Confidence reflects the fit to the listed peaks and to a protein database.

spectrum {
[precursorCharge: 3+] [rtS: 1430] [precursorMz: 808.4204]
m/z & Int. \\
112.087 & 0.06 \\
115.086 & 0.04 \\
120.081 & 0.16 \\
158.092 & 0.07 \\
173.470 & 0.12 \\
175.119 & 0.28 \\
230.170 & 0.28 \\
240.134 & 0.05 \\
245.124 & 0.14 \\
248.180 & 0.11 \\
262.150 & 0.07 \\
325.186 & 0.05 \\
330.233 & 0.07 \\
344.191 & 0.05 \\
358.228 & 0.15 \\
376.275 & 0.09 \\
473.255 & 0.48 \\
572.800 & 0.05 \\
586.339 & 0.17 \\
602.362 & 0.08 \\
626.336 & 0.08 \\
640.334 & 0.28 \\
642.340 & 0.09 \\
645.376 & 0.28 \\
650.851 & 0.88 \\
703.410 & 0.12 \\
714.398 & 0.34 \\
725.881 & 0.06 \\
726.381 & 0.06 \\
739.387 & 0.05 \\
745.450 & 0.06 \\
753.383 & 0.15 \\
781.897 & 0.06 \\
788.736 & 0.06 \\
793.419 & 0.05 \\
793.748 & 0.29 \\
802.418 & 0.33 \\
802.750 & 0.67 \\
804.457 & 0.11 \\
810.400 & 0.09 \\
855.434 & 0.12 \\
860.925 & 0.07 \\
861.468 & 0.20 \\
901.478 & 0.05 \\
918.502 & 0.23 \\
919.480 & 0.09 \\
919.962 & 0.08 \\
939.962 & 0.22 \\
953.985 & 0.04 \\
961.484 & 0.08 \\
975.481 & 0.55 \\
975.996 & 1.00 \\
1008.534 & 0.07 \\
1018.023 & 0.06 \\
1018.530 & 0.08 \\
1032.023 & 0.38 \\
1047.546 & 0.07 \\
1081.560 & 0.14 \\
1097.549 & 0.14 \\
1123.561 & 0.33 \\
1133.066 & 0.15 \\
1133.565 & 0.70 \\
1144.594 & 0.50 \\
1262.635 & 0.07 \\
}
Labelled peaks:
175.119 y1+ +R
262.150 y2+ +S
602.362 y6+
703.410 y7+ +T
804.457 y8+ +T
918.502 y9+ +N
1047.546 y10+ +E
1144.594 y11+ +P
572.800 y11++
650.851 y12++ +R
781.897 y14++ +FD
855.434 y15++ +F
975.996 y17++ +LQ
358.228 b1+ +[TMT6plex]-Q
473.255 b2+ +D
586.339 b3+ +L
714.398 b4+ +Q
861.468 b5+ +F
1008.534 b6+ +F
1123.561 b7+ +D
640.334 b8++ +R
753.383 b10++ +PE
810.400 b11++ +N
860.925 b12++ +T
939.962 b14++ +TG
975.481 b15++ +A
1032.023 b16++ +L
1081.560 b17++ +V
158.092 y1-NH3+
245.124 y2-NH3+
344.191 y3-NH3+
901.478 y9-NH3+
642.340 y12-NH3++
1262.635 b8-NH3+
330.233 a1+
802.418 precursor-H2O+++
802.750 precursor-NH3+++
112.087 R-NH3 immonium
120.081 F immonium
230.170 tag ion
Suggested sequence: [TMT6plex]-QDLQFFDRPENTTGALVSR (prob. 99%)
Calculated monoisotopic mass: 2422.2444 Da | Error: -2.1 ppm | Share of listed intensity explained: 76% | Bonds covered: 18 of 18 | Protein's organism: Chaetomium thermophilum | Precursor neutral mass: 2422.239 Da | Order not shown by the fragments: none

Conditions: In terms of species, the sample is from Thermochaetoides thermophila. Sample conditions: strain: CGMCC 3.17990; material: mycelium; medium: CCM medium; time: 3 days growth; temperature: 30, 50 and 55 °C mixed in one TMT set; fraction: 3. Cleaved with trypsin. The fragmentation method was HCD, and the measurements were made on Q Exactive Plus.